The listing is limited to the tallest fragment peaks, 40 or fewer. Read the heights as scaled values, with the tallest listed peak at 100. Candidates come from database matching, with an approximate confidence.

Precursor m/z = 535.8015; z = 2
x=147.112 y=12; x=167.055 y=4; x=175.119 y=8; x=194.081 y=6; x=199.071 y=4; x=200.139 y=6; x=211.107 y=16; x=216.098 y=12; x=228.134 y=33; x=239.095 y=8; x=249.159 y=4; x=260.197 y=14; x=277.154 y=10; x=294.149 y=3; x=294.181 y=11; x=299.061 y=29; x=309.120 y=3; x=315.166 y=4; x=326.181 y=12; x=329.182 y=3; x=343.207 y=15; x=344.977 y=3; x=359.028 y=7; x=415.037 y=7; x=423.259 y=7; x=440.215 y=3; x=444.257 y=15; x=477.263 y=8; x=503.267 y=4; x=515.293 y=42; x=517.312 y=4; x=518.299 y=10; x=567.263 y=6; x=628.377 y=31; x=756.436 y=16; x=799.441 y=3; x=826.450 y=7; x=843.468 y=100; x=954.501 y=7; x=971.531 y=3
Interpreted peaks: 175.119 y1; 343.207 y3; 444.257 y4; 515.293 y5; 628.377 y6; 756.436 y7; 843.468 y8; 971.531 y9; 228.134 b2; 315.166 b3; 326.181 y3-NH3; 954.501 y9-NH3; 477.263 y9-H2O++; 211.107 b2-NH3; 200.139 a2; 216.098 int QS; 329.182 int SQL
Likeliest peptide: VQSQLATPAR (prob. 99%)
Formula: C45H79N15O15; Monoisotopic mass: 1069.5880 Da; Precursor mass error: +0.4 ppm; Explained intensity: 66%; Bond coverage: 8 of 9; Organism: Bdellovibrio bacteriovorus; Measured neutral mass: 1069.588 Da; Stretches of unproven order: P8-A9

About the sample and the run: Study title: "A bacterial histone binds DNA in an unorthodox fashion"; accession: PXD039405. The sample: organism: Bdellovibrio bacteriovorus; material: cells; extract: whole cell extract; method: Q Exactive, HCD, 120 min gradient. Cleaved with trypsin. Fragmentation = HCD.